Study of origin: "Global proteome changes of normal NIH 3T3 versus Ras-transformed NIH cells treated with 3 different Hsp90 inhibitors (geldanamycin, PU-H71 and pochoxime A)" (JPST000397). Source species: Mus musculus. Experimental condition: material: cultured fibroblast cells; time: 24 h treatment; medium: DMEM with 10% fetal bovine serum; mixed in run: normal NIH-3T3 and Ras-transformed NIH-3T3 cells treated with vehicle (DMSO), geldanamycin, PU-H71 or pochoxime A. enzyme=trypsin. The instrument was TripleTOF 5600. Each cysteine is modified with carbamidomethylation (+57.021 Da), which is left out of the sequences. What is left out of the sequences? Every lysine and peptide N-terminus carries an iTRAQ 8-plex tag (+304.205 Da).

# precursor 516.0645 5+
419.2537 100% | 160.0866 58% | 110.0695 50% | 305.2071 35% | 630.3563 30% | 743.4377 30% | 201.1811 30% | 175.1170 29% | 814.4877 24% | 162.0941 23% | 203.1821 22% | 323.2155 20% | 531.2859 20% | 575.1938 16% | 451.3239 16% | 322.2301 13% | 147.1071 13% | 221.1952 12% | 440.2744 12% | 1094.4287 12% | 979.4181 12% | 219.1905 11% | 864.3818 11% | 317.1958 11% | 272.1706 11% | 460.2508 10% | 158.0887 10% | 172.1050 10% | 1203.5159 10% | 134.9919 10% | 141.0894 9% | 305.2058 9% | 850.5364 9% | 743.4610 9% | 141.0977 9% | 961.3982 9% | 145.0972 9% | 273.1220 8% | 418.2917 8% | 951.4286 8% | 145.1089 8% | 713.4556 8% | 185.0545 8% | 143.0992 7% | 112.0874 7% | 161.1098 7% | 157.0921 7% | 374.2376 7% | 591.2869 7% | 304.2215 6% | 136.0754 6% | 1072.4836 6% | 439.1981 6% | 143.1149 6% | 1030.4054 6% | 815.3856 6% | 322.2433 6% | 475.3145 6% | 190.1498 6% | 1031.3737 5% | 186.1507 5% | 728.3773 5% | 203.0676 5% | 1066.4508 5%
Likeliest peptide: NIDDGTSDRPYSHALVAGIDR
Confidence in the match: good, 90%
Next best: none
Modifications: only the fixed ones | Formula: C102[13C]7H174N33[15N]O38 | Calculated mass: 2575.2933 Da | Precursor error: -2.8 ppm | Intensity explained: 35% | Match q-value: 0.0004 | Species: Mus musculus | Neutral mass: 2575.286 Da | Residues the ladder does not order: I2-H13, G18-D20
Peak assignments:
imm. H 110.0695
imm. R-NH3 112.0874
imm. Y 136.0754
y1 175.1170
y2-NH3 273.1220
b1 419.2537
y4 460.2508
y5 531.2859
y6 630.3563
y7 743.4377
y8 814.4877